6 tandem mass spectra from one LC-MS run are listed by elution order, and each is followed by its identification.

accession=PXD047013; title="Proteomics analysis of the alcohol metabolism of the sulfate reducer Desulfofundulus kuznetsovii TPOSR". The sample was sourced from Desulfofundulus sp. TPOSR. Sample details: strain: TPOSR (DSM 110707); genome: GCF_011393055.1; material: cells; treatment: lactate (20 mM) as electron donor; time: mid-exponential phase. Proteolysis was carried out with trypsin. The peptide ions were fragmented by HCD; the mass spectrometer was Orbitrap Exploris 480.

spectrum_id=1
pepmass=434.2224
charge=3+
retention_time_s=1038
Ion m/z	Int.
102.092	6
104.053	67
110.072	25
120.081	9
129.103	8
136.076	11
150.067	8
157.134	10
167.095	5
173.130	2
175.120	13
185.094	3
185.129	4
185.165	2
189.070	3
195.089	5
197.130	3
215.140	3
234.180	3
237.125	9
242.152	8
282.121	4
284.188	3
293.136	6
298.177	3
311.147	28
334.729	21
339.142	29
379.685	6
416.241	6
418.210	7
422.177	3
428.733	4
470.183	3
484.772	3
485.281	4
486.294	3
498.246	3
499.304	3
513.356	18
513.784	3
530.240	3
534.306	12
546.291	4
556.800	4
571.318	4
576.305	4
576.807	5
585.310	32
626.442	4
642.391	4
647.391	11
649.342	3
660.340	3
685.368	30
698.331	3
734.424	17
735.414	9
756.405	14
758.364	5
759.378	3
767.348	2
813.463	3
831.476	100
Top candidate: MGSGHPSIVPYR [0.99]
Peak annotations:
mz,ion
175.120,y1
534.306,y4
647.391,y5
734.424,y6
831.476,y7
416.241,y7(2+)
484.772,y8(2+)
556.800,y10(2+)
585.310,y11(2+)
189.070,b2
470.183,b5
767.348,b8
418.210,y3-NH3
813.463,y7-H2O
576.305,y11-H2O(2+)
167.095,internal-GH-CO
185.094,internal-PS
195.089,internal-GH
197.130,internal-VP
282.121,internal-SGH
298.177,internal-PSI
339.142,internal-GSGH
104.053,M immonium
110.072,H immonium
136.076,Y immonium
576.807,y11-H2O(2+) M+1

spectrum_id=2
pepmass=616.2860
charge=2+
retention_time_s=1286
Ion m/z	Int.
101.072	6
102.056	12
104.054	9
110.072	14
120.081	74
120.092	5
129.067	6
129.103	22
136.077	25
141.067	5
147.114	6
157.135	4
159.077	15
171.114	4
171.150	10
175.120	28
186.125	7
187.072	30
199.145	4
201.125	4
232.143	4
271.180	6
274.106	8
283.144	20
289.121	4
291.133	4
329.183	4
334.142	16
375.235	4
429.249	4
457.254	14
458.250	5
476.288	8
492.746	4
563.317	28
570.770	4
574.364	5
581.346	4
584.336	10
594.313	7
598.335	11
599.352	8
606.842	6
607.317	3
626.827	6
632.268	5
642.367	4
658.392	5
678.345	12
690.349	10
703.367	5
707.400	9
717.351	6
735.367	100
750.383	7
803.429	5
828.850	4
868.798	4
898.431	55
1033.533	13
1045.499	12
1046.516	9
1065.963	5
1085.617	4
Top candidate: GEFYGDSSTLR [0.99]
Peak annotations:
mz,ion
175.120,y1
476.288,y4
563.317,y5
678.345,y6
735.367,y7
898.431,y8
1045.499,y9
187.072,b2
334.142,b3
271.180,y2-NH3
717.351,y7-H2O
159.077,a2
102.056,E immonium
120.081,F immonium
136.077,Y immonium

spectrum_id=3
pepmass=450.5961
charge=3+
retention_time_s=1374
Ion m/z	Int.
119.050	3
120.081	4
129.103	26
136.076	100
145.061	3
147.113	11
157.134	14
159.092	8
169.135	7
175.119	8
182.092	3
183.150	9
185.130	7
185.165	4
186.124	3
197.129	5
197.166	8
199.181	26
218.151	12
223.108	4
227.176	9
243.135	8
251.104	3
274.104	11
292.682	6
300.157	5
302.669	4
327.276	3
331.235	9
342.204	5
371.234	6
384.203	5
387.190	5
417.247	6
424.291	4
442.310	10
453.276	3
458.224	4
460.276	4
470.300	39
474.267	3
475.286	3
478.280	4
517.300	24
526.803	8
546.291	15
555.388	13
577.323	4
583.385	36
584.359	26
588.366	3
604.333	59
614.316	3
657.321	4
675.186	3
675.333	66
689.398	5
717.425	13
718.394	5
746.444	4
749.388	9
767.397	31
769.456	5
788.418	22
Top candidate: KIEVIYSGELAK [0.99]
Peak annotations:
mz,ion
147.113,y1
218.151,y2
331.235,y3
460.276,y4
517.300,y5
604.333,y6
302.669,y6(2+)
767.397,y7
384.203,y7(2+)
371.234,b3
470.300,b4
583.385,b5
746.444,b6
417.247,b7(2+)
129.103,y1-H2O
749.388,y7-H2O
546.291,y10-NH3(2+)
453.276,b4-NH3
555.388,a5
145.061,internal-SG
157.134,internal-LA-CO
185.130,internal-LA
223.108,internal-YS-CO
243.135,internal-IE
251.104,internal-YS
274.104,internal-SGE
300.157,internal-GEL
342.204,internal-IEV
387.190,internal-SGEL
136.076,Y immonium

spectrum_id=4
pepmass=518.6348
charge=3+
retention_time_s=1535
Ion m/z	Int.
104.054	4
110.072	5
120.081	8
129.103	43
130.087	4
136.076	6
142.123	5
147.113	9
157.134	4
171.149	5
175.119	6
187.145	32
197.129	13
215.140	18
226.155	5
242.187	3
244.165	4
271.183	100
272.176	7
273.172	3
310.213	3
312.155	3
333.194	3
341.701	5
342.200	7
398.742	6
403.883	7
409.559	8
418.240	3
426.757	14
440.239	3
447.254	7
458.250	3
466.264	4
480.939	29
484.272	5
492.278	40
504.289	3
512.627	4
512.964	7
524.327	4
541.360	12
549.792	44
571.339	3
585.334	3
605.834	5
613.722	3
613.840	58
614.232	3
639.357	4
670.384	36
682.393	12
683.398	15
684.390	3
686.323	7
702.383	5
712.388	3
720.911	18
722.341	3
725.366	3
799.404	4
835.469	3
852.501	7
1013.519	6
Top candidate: ITIKDMPVDLRPR [0.99]
Peak annotations:
mz,ion
175.119,y1
272.176,y2
541.360,y4
271.183,y4(2+)
852.501,y7
426.757,y7(2+)
492.278,y8(2+)
549.792,y9(2+)
613.840,y10(2+)
670.384,y11(2+)
447.254,y11(3+)
720.911,y12(2+)
480.939,y12(3+)
215.140,b2
702.383,b6
524.327,y4-NH3
639.357,y5-NH3
418.240,y7-NH3(2+)
712.388,y12-NH3(2+)
197.129,b2-H2O
310.213,b3-H2O
187.145,a2
512.627,precursor-H2O(3+)
512.964,precursor-NH3(3+)
242.187,internal-IK
312.155,internal-PVD
104.054,M immonium

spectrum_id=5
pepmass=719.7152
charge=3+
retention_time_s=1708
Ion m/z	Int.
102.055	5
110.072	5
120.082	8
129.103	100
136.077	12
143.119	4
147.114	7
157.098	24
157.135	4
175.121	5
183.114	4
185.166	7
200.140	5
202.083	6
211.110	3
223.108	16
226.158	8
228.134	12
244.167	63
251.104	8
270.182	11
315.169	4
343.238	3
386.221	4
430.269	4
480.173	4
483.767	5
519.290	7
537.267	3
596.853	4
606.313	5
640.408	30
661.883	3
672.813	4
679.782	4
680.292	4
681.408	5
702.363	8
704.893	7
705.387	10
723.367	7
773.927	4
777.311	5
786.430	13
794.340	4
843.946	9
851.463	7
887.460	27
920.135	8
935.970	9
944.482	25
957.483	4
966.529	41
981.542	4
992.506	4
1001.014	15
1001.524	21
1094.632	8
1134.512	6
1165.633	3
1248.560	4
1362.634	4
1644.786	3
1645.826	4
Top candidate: GVLNSDYSNLKPNDPLSVPK [0.99]
Peak annotations:
mz,ion
147.114,y1
244.167,y2
343.238,y3
430.269,y4
640.408,y6
966.529,y9
483.767,y9(2+)
1094.632,y10
704.893,y13(2+)
786.430,y14(2+)
843.946,y15(2+)
887.460,y16(2+)
944.482,y17(2+)
1001.014,y18(2+)
157.098,b2
270.182,b3
957.483,b18(2+)
226.158,y2-H2O
851.463,y8-H2O
935.970,y17-NH3(2+)
992.506,y18-NH3(2+)
129.103,a2
200.140,internal-LN-CO
202.083,internal-NS
223.108,internal-YS-CO
228.134,internal-LN
251.104,internal-YS
315.169,internal-LNS
480.173,internal-NSDY
537.267,internal-PNDPL
136.077,Y immonium
1001.524,y18(2+) M+1

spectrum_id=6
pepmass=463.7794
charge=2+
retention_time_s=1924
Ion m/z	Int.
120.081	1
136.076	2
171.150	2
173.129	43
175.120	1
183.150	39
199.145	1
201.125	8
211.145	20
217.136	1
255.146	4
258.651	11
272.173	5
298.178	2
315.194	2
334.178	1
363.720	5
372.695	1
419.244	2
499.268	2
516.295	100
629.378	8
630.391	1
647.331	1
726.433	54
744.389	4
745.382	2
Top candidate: SLPLPFPR [0.99]
Peak annotations:
mz,ion
175.120,y1
272.173,y2
419.244,y3
516.295,y4
258.651,y4(2+)
629.378,y5
315.194,y5(2+)
726.433,y6
363.720,y6(2+)
201.125,b2
298.178,b3
255.146,y2-NH3
499.268,y4-NH3
173.129,a2
183.150,internal-LP-CO
211.145,internal-LP
120.081,F immonium